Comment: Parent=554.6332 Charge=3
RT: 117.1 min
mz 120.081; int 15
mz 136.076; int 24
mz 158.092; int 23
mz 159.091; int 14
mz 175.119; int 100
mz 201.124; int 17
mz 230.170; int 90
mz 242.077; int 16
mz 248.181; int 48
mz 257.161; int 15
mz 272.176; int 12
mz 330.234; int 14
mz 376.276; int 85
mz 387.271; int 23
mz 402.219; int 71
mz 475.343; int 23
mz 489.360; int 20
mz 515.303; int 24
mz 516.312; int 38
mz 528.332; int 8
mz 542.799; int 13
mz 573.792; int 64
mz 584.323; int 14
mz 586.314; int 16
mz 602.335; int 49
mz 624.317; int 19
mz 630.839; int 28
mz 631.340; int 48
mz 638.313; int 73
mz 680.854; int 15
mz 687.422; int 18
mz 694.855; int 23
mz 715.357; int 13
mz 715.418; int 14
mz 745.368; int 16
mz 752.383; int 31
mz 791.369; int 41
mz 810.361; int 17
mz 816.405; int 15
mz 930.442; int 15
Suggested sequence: [+229.1629]-GDLSLRC[+57.0215]DELVR
Estimated confidence: confident, 99%
PTMs: a TMT 6/10/11-plex tag on the N-terminus and carbamidomethylation on C7 | Molecular formula: C66[13C]4H121N20[15N]O23S | Monoisotopic mass: 1660.8769 Da | Share of listed intensity explained: 64% | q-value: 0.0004 | Organism: Homo sapiens | Precursor neutral mass: 1660.878 Da | Residues whose order the peaks leave open: G1-D2
Fragment annotation:
y(1): 175.119
y(3): 387.271
y(4): 516.312
y(5): 631.340
y(6): 791.369
y(10)++: 630.839
b(2): 402.219
b(3): 515.303
b(4): 602.335
b(5): 715.418
b(8)++: 573.792
b(9)++: 638.313
b(10)++: 694.855
y(1)-NH3: 158.092
y(2)-NH3: 257.161
y(7)-NH3: 930.442
b(4)-H2O: 584.323
a(5): 687.422
int. LS: 201.124
cleaved tag: 230.170

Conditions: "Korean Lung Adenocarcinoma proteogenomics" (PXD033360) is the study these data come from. The material is from Homo sapiens. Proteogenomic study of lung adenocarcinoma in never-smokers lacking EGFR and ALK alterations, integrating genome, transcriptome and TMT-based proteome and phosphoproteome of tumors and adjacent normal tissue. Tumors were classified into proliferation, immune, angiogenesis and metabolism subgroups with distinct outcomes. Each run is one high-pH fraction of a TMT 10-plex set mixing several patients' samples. The sample: material: lung tissue; clinical group: never-smoker lung adenocarcinoma without EGFR or ALK alteration; extract: tryptic peptides, high-pH reversed-phase fraction, global proteome; fraction: 5. The peptides result from digestion with trypsin. Instrument: Q Exactive (fragmentation by HCD).